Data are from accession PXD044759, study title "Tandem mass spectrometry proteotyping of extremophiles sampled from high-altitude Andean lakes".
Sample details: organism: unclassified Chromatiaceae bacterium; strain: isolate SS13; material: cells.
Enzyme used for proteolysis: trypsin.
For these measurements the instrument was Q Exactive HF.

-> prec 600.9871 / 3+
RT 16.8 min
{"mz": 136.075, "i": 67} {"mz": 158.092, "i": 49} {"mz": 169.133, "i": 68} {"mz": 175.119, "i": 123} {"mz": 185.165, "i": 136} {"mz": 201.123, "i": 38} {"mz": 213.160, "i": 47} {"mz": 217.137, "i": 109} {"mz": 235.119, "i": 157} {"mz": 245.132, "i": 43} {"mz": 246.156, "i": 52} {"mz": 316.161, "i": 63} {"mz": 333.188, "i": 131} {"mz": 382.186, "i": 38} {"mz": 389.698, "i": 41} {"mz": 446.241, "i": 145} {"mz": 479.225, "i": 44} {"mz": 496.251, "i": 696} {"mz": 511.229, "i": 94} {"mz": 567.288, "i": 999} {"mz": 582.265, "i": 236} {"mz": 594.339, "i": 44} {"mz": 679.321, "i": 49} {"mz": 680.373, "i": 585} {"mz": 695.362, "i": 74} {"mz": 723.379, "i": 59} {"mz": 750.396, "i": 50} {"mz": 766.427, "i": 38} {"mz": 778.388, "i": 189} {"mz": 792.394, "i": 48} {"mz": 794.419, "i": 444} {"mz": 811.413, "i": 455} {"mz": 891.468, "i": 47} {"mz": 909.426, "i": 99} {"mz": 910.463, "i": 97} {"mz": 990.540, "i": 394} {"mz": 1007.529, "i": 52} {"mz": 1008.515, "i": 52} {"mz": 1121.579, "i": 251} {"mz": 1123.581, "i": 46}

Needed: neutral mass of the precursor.
1799.939 Da, the result of (m/z minus 1.00728) times 3.

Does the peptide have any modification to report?
No, there is none to report.

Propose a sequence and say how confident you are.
{"LVPHFEAPVMLAYSAR": "99%"}

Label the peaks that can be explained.
Y immonium = 136.075, y1-17 = 158.092, y1 = 175.119, a2 = 185.165, b2 = 213.160, internal ML-28 = 217.137, internal PH = 235.119, internal ML = 245.132, y2 = 246.156, y3-17 = 316.161, y3 = 333.188, internal PHF = 382.186, b8(2+) = 446.241, y4-17 = 479.225, y4 = 496.251, internal PHFE = 511.229, y5 = 567.288, internal PHFEA = 582.265, b5 = 594.339, internal PHFEAP = 679.321, y6 = 680.373, b6 = 723.379, a7 = 766.427, b7 = 794.419, y7 = 811.413, b8 = 891.468, b9 = 990.540, y9 = 1007.529, b10 = 1121.579

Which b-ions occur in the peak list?
b2, b5, b6, b7, b8, b9 and b10.

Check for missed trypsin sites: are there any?
None present.

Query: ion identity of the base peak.
For m/z 567.288, the assignment is y5: the last 5 residues (AYSAR), charge 1+.

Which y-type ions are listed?
y1, y2, y3, y4, y5, y6, y7 and y9.